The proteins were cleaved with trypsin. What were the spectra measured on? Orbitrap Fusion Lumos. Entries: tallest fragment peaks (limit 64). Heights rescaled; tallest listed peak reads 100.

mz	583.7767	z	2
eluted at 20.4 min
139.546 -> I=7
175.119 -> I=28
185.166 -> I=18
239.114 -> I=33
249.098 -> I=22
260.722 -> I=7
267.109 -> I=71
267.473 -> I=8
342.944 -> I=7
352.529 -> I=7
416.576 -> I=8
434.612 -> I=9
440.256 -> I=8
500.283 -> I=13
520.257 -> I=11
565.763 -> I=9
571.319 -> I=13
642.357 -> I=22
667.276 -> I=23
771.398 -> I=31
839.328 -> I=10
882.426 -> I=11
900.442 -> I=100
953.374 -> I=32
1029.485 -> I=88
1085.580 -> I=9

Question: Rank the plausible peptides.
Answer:
1. HEEEAAPVER | confident, 99%

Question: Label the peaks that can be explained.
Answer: 175.119 -> y1+, 500.283 -> y4+, 571.319 -> y5+, 642.357 -> y6+, 771.398 -> y7+, 900.442 -> y8+, 1029.485 -> y9+, 267.109 -> b2+, 882.426 -> y8-H2O+, 249.098 -> b2-H2O+, 239.114 -> a2+

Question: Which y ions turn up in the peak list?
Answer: y1, y4, y5, y6, y7, y8 and y9.